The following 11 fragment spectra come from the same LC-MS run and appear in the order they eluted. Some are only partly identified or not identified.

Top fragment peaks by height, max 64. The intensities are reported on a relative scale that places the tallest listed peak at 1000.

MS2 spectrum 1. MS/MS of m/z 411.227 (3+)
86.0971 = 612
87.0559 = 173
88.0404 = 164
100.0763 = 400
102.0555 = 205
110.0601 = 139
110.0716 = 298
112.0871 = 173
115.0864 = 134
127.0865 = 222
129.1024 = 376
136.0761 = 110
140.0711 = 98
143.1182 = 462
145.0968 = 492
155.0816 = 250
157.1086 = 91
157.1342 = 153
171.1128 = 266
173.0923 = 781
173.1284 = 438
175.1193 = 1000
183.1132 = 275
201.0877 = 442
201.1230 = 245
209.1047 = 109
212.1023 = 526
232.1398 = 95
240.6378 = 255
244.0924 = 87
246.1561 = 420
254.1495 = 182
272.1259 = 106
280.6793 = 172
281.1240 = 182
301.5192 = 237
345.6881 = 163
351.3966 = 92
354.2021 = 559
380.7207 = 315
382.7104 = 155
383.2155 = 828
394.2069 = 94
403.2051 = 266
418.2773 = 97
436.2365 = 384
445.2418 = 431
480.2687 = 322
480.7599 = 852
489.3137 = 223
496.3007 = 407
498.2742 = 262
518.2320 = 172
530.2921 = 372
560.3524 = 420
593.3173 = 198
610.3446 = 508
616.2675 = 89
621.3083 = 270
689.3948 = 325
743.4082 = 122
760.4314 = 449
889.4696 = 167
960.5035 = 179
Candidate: ATVAEAEAATK(me)R - 0.90
Ions assigned: 175.12 -> y(1), 480.76 -> y(9)++, 173.09 -> b(2), 145.10 -> a(2), 760.43 -> y(7), 445.24 -> y(8)++, 560.35 -> y(5), 436.24 -> y(8)-H2O++, 530.29 -> y(10)++, 689.39 -> y(6), 380.72 -> y(7)++, 155.08 -> b(2)-H2O, 489.31 -> y(4), 102.06 -> imm E, 254.15 -> b(3)-H2O, 960.50 -> y(9), 112.09 -> imm R-NH3, 280.68 -> y(5)++, 889.47 -> y(8), 743.41 -> y(7)-NH3, 272.13 -> int AEA, 418.28 -> y(3), 157.11 -> y(1)-H2O

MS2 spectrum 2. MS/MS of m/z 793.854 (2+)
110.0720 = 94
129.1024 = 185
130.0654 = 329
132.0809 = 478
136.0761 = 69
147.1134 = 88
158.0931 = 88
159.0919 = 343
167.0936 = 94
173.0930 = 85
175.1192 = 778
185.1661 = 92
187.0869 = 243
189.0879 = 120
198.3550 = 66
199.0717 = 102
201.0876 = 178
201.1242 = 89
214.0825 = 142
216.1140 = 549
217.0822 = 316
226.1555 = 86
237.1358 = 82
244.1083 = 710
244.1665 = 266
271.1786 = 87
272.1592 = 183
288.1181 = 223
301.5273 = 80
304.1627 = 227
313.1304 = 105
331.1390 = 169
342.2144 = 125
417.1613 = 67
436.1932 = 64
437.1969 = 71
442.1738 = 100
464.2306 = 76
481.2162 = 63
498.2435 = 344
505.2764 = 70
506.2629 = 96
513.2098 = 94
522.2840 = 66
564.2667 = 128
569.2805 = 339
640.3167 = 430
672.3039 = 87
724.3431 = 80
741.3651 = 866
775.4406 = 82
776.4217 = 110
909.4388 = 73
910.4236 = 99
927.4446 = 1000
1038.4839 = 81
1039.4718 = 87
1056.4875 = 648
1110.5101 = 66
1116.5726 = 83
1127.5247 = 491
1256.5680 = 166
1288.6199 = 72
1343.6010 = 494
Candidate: GWSEAEWTAAH(cam)ER - 0.75; none of these - 0.25
Ions assigned: 927.44 -> y(7), 741.37 -> y(6), 175.12 -> y(1), 244.11 -> b(2), 1056.49 -> y(8), 216.11 -> a(2), 1343.60 -> y(11), 1127.52 -> y(9), 640.32 -> y(5), 498.24 -> y(3), 159.09 -> imm W, 569.28 -> y(4), 217.08 -> int SE, 304.16 -> y(2), 288.12 -> int SEA, 201.09 -> int EA, 331.14 -> b(3), 1256.57 -> y(10), 564.27 -> y(9)++, 189.09 -> int SE-CO, 313.13 -> b(3)-H2O, 199.07 -> int SE-H2O, 442.17 -> b(4)-H2O, 910.42 -> y(7)-NH3, 513.21 -> b(5)-H2O, 110.07 -> imm H, 158.09 -> y(1)-NH3, 672.30 -> y(11)++, 173.09 -> int TA, 1038.48 -> y(8)-H2O, 724.34 -> y(6)-NH3, 464.23 -> y(7)++, 909.44 -> y(7)-H2O, 417.16 -> int SEAE, 481.22 -> y(3)-NH3

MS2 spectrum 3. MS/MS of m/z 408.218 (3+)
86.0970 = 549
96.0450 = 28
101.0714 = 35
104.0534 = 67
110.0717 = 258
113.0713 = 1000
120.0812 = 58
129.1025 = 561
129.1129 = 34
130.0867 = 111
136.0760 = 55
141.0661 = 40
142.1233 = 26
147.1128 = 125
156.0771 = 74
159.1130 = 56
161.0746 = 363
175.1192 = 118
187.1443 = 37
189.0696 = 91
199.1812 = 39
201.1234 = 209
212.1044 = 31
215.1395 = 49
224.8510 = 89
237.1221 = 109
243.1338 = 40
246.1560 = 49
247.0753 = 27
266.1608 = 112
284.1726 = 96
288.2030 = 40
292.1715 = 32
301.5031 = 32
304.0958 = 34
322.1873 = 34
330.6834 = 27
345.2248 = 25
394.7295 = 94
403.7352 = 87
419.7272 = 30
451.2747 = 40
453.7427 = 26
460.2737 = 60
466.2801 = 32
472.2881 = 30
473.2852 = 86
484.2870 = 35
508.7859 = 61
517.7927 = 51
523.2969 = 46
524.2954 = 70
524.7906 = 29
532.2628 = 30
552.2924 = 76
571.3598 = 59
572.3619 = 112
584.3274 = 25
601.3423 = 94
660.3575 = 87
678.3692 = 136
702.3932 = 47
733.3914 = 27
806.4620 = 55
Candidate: GMDIKGHTVHK - 0.99
Peptide ends: one end was not made by the enzyme
Ions assigned: 129.10 -> y(1)-H2O, 86.10 -> imm L/I, 161.07 -> a(2), 110.07 -> imm H, 678.37 -> y(6), 147.11 -> y(1), 266.16 -> y(2)-H2O, 130.09 -> y(1)-NH3, 284.17 -> y(2), 394.73 -> y(7)-H2O++, 189.07 -> b(2), 660.36 -> y(6)-H2O, 403.74 -> y(7)++, 104.05 -> imm M, 508.79 -> y(9)-H2O++, 460.27 -> y(8)++, 806.46 -> y(7), 517.79 -> y(9)++, 451.27 -> y(8)-H2O++, 484.29 -> y(4), 304.10 -> b(3), 466.28 -> y(4)-H2O, 330.68 -> y(6)-H2O++

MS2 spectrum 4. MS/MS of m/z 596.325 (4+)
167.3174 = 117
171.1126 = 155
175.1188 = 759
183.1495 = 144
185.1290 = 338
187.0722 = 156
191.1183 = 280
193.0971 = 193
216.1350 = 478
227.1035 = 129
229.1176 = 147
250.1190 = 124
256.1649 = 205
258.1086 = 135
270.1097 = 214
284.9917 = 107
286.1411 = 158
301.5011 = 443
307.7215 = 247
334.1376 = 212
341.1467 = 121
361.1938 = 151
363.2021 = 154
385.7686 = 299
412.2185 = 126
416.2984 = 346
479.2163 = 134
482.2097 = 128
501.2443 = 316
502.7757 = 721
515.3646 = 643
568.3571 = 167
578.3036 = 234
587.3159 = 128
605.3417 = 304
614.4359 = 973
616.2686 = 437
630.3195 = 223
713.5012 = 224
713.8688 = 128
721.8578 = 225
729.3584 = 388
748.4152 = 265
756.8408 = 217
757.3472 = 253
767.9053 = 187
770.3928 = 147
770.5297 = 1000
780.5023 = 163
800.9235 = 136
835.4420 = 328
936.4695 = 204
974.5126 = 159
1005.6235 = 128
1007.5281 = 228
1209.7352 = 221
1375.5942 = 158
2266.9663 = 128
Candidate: SKFADAAADGHTPGDAVGVVVLKR isolated at M+1 - 0.90
Ions assigned: 770.53 -> y(7), 614.44 -> y(5), 175.12 -> y(1), 515.36 -> y(4), 216.14 -> b(2), 416.30 -> y(3), 385.77 -> y(7)++, 757.35 -> b(16)++ isotope, 307.72 -> y(5)++, 713.50 -> y(6), 1209.74 -> y(12), 756.84 -> b(16)++, 270.11 -> int PGD, 334.14 -> int FAD, 256.16 -> int VGV, 974.51 -> y(20)++, 286.14 -> int DAV, 363.20 -> b(3), 258.11 -> int ADA, 341.15 -> int PGDA

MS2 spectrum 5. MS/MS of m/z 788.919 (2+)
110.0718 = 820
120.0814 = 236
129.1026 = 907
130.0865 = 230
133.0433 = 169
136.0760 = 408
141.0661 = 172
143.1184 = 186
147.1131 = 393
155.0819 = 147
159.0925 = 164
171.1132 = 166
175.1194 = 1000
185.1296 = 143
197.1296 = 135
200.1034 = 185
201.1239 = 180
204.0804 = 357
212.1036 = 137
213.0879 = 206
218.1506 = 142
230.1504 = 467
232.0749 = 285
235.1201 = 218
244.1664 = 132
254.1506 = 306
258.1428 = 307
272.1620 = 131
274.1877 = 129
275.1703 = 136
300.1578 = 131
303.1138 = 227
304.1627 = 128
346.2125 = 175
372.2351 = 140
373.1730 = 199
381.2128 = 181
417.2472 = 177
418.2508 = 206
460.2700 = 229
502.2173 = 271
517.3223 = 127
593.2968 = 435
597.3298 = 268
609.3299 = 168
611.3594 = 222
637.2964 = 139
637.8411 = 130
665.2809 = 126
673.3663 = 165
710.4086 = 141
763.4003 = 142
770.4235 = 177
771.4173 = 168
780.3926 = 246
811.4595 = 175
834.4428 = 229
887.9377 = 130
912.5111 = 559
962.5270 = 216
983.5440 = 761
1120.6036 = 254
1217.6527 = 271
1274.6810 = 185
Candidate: (cam)-SLDELKAAVPDYAK - 0.70; none of these - 0.30
Ions assigned: 129.10 -> y(1)-H2O, 230.15 -> a(2), 593.30 -> y(5), 136.08 -> imm Y, 147.11 -> y(1), 258.14 -> b(2), 502.22 -> b(4), 780.39 -> parent-NH3++, 130.09 -> y(1)-NH3, 834.44 -> y(8), 962.53 -> y(9), 373.17 -> b(3), 381.21 -> y(3), 201.12 -> y(2)-NH3, 218.15 -> y(2), 763.40 -> y(7)

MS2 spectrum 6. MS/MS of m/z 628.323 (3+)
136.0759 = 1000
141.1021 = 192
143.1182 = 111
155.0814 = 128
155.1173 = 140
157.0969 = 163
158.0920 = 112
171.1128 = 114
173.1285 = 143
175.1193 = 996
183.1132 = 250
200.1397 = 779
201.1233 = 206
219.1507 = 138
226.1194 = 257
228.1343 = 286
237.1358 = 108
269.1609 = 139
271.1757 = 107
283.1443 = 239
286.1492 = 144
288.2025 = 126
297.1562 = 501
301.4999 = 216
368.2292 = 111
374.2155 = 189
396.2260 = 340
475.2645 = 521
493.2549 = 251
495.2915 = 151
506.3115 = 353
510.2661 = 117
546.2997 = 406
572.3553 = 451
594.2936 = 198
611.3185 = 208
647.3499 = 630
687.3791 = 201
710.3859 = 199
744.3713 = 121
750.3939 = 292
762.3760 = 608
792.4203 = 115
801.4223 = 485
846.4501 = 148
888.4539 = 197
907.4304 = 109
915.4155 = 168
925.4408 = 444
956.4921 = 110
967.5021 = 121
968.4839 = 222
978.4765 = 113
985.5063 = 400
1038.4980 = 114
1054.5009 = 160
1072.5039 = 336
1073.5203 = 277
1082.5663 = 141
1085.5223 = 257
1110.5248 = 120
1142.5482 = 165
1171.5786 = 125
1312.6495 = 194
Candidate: VTNPGAAVVFYDTATAQR isolated at M+2 - 0.99
Ions assigned: 136.08 -> imm Y, 175.12 -> y(1), 647.35 -> y(6), 762.38 -> y(7), 475.26 -> y(4), 297.16 -> b(3)-H2O, 925.44 -> y(8), 546.30 -> y(5), 396.23 -> int PGAAV, 1072.50 -> y(9), 226.12 -> int PGA, 183.11 -> b(2)-H2O, 611.32 -> b(7), 201.12 -> b(2), 710.39 -> b(8), 594.29 -> b(7)-NH3, 374.22 -> y(3), 1054.50 -> y(9)-H2O, 495.29 -> int PGAAVV, 286.15 -> y(2)-NH3, 173.13 -> a(2), 155.08 -> int PG, 1171.58 -> y(10), 744.37 -> y(7)-H2O, 792.42 -> b(9)-NH3, 171.11 -> int AV, 158.09 -> y(1)-NH3, 143.12 -> int AV-CO, 907.43 -> y(8)-H2O

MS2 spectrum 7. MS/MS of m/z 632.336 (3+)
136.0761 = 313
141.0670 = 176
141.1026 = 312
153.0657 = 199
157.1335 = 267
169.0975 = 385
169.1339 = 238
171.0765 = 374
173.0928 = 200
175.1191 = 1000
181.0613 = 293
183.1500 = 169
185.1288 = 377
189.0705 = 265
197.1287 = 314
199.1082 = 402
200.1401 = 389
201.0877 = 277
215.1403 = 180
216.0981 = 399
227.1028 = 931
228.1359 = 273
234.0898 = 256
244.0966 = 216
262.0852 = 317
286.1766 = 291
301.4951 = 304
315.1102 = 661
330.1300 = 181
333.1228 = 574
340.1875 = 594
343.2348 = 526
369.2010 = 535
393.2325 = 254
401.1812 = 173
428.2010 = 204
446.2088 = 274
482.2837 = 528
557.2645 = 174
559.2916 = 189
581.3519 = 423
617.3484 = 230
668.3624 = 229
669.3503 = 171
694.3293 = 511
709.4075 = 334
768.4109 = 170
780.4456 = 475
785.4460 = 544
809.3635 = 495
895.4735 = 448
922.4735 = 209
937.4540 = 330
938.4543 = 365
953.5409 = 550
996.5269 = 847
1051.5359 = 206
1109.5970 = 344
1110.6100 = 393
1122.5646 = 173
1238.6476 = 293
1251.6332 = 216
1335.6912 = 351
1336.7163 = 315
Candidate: C(cam)TALLPELTDAQVIGHR isolated at M+1 - 0.99
Ions assigned: 175.12 -> y(1), 996.53 -> y(9), 315.11 -> b(3)-H2O, 340.19 -> int LPE, 333.12 -> b(3), 369.20 -> y(3), 482.28 -> y(4), 780.45 -> y(7), 895.47 -> y(8), 581.35 -> y(5), 1110.61 -> y(10) isotope, 1335.69 -> y(12), 1109.60 -> y(10), 709.41 -> y(6), 262.09 -> b(2), 1238.65 -> y(11), 286.18 -> int TAL, 446.21 -> b(4), 234.09 -> a(2), 668.36 -> y(12)++, 428.20 -> b(4)-H2O, 559.29 -> b(5)

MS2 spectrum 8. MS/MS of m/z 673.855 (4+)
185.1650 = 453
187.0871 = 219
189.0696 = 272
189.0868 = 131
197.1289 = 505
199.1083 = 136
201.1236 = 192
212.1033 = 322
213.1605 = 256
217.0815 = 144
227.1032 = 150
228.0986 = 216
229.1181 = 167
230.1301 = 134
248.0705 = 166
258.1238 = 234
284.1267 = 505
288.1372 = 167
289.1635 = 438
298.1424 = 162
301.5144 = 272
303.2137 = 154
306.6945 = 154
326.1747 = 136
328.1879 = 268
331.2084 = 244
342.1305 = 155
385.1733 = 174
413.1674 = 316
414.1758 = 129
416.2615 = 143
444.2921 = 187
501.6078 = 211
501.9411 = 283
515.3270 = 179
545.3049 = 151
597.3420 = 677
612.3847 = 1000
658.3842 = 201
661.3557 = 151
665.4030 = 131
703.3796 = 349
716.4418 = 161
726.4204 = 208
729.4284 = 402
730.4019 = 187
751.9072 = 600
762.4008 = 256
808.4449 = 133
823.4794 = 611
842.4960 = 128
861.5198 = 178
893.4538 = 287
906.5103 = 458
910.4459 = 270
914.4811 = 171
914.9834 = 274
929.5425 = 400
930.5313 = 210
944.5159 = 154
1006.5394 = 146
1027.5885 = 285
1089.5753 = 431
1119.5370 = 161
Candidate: VLDAGADKPLDFLTPADEPNPALGVR isolated at M+1 - 0.90
Ions assigned: 612.38 -> y(6), 823.48 -> y(8), 185.17 -> a(2), 413.17 -> int PADE, 328.19 -> b(3), 213.16 -> b(2), 331.21 -> y(3), 726.42 -> y(7), 444.29 -> y(4), 515.33 -> y(5), 385.17 -> int TPAD, 342.13 -> int DEP, 306.69 -> y(6)++

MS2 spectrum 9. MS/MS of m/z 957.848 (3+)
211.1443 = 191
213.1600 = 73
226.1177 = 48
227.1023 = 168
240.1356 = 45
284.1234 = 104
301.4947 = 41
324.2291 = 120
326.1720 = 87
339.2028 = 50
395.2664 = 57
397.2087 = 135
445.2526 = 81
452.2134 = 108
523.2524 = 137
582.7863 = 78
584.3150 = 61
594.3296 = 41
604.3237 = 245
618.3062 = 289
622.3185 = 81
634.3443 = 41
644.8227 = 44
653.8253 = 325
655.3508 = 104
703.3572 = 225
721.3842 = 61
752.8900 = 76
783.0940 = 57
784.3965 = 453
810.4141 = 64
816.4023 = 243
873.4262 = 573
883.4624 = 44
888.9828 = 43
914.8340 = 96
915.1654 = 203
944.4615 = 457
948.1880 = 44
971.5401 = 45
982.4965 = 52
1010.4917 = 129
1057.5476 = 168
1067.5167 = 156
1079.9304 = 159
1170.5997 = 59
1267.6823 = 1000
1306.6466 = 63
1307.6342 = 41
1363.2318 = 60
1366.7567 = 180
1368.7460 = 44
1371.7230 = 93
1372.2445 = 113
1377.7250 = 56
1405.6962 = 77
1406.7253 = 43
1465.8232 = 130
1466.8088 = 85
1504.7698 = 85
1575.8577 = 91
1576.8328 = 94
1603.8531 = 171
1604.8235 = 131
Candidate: AAGREVAEPEGPAAVVVPLLAGPDNALMR isolated at M+1 - 0.99
Ions assigned: 1267.68 -> y(12), 873.43 -> y(8), 944.46 -> y(9), 784.40 -> b(8), 653.83 -> b(14)++, 618.31 -> b(13)++, 604.32 -> y(5), 816.40 -> y(7), 703.36 -> b(15)++, 211.14 -> int PL, 1366.76 -> y(13), 1603.85 -> b(17), 227.10 -> int EP, 1057.55 -> y(10), 1067.52 -> b(11), 523.25 -> int PEGPAA, 397.21 -> int VAEP, 1465.82 -> y(14), 1010.49 -> b(10), 324.23 -> int PLL, 452.21 -> int PEGPA, 284.12 -> int PEG, 655.35 -> b(7), 1575.86 -> a(17), 1504.77 -> b(16), 582.79 -> b(12)++, 1405.70 -> b(15), 752.89 -> b(16)++, 1306.65 -> b(14), 584.32 -> b(6), 395.27 -> int VVVP, 982.50 -> a(10), 339.20 -> int PAAV, 226.12 -> int GPA, 240.14 -> int PAA, 644.82 -> b(14)-H2O++, 634.34 -> y(12)++

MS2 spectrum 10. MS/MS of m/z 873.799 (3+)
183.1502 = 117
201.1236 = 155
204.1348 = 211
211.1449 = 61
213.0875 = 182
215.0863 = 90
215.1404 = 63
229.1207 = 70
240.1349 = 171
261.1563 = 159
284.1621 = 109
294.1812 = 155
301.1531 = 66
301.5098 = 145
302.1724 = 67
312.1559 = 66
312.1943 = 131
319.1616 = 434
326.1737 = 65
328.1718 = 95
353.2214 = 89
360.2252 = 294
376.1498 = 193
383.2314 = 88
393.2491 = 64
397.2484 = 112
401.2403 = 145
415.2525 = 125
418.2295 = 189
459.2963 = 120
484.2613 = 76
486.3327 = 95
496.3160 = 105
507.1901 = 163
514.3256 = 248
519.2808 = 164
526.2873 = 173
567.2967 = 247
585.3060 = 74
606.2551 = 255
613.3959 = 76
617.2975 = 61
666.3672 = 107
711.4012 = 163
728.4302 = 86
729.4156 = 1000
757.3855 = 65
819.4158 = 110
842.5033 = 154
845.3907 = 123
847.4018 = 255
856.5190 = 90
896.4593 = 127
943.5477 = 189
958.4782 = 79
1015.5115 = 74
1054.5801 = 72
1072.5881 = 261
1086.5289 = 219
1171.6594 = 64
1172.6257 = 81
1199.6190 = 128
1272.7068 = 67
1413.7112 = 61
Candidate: AGLPDYMVPAALM(ox)TVETLPLTVN(deam)GK isolated at M+1 - 0.85; none of these - 0.15
Ions assigned: 729.42 -> y(7), 319.16 -> y(3), 1072.59 -> y(10), 847.40 -> b(8), 1086.53 -> b(11), 204.13 -> y(2), 376.15 -> int PDY, 943.55 -> y(9), 418.23 -> y(4), 526.29 -> int PLTVN(deam), 240.13 -> int PAA, 519.28 -> y(5), 507.19 -> int PDYM, 711.40 -> y(7)-H2O, 294.18 -> int TLP-H2O, 842.50 -> y(8), 312.19 -> int TLP, 1199.62 -> b(12), 328.17 -> int MVP, 353.22 -> int PAAL, 1054.58 -> y(10)-H2O, 1272.71 -> y(12), 301.15 -> y(3)-H2O, 326.17 -> int LPD, 1171.66 -> y(11), 617.30 -> b(6)

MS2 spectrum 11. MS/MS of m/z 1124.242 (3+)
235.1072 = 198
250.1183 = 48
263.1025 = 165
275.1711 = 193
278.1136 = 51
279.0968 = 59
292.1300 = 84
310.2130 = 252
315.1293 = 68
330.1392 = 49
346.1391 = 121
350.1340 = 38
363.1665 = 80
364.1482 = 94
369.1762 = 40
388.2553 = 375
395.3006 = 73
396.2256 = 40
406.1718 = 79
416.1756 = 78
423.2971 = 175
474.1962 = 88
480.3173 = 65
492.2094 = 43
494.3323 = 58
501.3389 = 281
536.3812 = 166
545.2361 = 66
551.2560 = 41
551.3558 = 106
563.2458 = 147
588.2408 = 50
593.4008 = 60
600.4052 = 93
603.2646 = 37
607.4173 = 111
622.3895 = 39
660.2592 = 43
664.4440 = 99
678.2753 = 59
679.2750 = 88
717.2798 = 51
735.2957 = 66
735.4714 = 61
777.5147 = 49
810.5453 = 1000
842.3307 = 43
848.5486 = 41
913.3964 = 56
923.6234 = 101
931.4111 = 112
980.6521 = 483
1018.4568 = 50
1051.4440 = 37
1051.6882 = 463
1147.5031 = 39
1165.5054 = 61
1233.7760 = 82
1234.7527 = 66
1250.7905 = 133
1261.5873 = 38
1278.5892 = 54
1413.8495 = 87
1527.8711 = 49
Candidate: DFTQADGPVSFIYDASQNYQAAGIPLVILAGK isolated at M+1 - 0.98
Ions assigned: 810.55 -> y(8), 980.65 -> y(10), 1051.69 -> y(11), 388.26 -> y(4), 501.34 -> y(5), 310.21 -> int PLV, 235.11 -> a(2), 275.17 -> y(3), 423.30 -> int IPLV, 536.38 -> int PLVIL, 263.10 -> b(2), 563.25 -> b(5), 1250.79 -> y(13), 346.14 -> b(3)-H2O, 931.41 -> b(9), 607.42 -> int PLVILA, 923.62 -> y(9), 364.15 -> b(3), 600.41 -> y(6), 474.20 -> b(4)-H2O, 679.28 -> b(6) isotope, 1413.85 -> y(14), 292.13 -> int YQ, 1233.78 -> y(13)-NH3, 363.17 -> int YQA, 406.17 -> int QNY, 416.18 -> int TQAD, 315.13 -> int QAD, 735.30 -> b(7), 545.24 -> b(5)-H2O, 1165.51 -> b(11), 279.10 -> int YD, 678.28 -> b(6), 913.40 -> b(9)-H2O, 1278.59 -> b(12), 278.11 -> int NY, 717.28 -> b(7)-H2O, 1018.46 -> b(10), 1527.87 -> y(15), 330.14 -> int SQN, 250.12 -> int NY-CO, 492.21 -> b(4), 660.26 -> b(6)-H2O, 369.18 -> int DGPV, 1147.50 -> b(11)-H2O, 350.13 -> int YDA, 1261.59 -> b(12)-NH3

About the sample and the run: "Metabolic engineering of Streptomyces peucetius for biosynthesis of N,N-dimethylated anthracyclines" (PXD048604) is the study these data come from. Organism(s): Streptomyces peucetius subsp. caesius. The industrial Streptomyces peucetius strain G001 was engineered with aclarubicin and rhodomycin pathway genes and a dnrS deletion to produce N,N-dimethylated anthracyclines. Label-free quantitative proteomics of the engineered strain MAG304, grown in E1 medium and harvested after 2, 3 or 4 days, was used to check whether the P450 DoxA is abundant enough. Proteins were cut into peptides with trypsin. Acquisition: HCD on Q Exactive HF.